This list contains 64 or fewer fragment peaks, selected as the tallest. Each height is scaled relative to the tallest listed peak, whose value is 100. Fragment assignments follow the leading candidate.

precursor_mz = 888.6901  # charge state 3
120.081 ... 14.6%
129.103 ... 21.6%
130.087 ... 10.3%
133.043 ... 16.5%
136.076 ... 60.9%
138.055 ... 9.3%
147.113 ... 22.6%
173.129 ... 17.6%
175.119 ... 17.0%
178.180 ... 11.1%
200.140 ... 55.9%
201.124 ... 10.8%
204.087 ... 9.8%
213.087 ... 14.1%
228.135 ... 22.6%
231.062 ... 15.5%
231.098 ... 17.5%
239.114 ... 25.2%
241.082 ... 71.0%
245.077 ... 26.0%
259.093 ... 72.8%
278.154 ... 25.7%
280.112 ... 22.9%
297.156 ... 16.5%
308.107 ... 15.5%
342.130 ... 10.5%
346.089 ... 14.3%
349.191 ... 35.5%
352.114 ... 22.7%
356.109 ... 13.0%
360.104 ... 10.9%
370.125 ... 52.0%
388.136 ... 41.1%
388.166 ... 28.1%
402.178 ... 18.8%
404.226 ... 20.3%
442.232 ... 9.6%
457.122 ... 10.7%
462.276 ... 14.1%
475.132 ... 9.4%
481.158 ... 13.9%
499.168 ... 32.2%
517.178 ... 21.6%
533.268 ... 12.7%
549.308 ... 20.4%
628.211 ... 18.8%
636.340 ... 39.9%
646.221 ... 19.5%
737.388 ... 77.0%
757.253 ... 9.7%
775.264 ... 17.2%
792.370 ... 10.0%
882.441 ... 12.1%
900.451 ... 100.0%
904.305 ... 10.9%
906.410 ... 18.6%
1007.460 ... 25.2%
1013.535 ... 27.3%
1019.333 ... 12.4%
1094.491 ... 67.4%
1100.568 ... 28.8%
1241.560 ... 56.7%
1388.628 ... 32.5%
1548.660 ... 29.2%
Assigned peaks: [(147.113, "y1 +K"), (278.154, "y2 +M"), (349.191, "y3 +A"), (462.276, "y4 +L"), (549.308, "y5 +S"), (636.340, "y6 +S"), (737.388, "y7 +T"), (900.451, "y8 +Y"), (1013.535, "y9 +L"), (1100.568, "y10 +S"), (259.093, "b2 +EE"), (388.136, "b3 +E"), (517.178, "b4 +E"), (646.221, "b5 +E"), (775.264, "b6 +E"), (904.305, "b7 +E"), (1019.333, "b8 +D"), (129.103, "y1-H2O"), (130.087, "y1-NH3"), (882.441, "y8-H2O"), (241.082, "b2-H2O"), (370.125, "b3-H2O"), (499.168, "b4-H2O"), (628.211, "b5-H2O"), (757.253, "b6-H2O"), (231.098, "a2"), (173.129, "int SL-CO"), (201.124, "int SL"), (231.062, "int DD"), (245.077, "int ED"), (346.089, "int DDD"), (360.104, "int DED"), (475.132, "int DEDD"), (136.076, "imm. Y")]
Best match: EEEEEEEDEDDDASLYTSSLAMK
Certainty: very strong, 99%
Other candidates: -
Modified residues: none
Calculated monoisotopic mass: 2663.0440 Da
Error: +1.7 ppm
Matched intensity: 61%
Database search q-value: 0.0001
Source protein: Phosphatase and actin regulator 1 (Phactr1, Q2M3X8)
Protein positions: 395-417
Protein's organism: Mus musculus
Measured neutral mass: 2663.048 Da

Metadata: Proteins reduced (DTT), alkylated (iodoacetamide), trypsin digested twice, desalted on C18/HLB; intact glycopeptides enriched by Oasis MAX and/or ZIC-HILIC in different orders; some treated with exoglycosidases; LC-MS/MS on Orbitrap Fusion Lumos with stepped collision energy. Experimental condition: organism: Mus musculus; material: brain; treatment: hexosaminidase. Proteins were subjected to digestion with trypsin. The mass spectrometer used was Orbitrap Fusion Lumos, with HCD as the fragmentation method.